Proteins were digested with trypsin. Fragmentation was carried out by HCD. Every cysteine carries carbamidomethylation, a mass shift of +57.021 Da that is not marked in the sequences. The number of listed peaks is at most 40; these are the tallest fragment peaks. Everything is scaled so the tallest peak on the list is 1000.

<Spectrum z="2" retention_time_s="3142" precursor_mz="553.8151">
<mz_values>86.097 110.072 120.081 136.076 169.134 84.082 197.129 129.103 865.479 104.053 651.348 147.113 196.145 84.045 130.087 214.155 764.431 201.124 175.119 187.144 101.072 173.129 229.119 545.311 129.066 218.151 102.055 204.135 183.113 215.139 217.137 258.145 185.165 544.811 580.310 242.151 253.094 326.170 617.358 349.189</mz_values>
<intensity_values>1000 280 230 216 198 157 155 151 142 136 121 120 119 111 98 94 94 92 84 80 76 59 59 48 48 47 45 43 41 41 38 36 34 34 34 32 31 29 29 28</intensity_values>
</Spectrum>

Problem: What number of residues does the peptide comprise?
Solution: 9 residues long.

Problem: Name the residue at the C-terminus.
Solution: Arginine, written R.

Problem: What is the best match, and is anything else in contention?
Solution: QITLAEYLR
ID confidence: 0.99

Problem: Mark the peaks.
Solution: immonium E-H2O 84.05; immonium L/I 86.10; a_1 101.07; immonium E 102.06; immonium Y 136.08; y_1 175.12; int. IT-CO 187.14; int. IT-H2O 197.13; a_2 214.16; int. IT 215.14; b_2 242.15; b_3-NH3 326.17; precursor-H2O++ 544.81; y_4 580.31; y_5 651.35; y_6 764.43; y_7 865.48

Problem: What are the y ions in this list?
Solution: y1, y4, y5, y6 and y7.

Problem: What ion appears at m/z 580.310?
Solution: The peak at m/z 580.310 belongs to y_4, i.e. the last 4 residues (EYLR), charge 1+.

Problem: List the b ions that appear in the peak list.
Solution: b2.

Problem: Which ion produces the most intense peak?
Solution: m/z 86.097 is assigned as immonium L/I, that is, the immonium ion of leucine or isoleucine.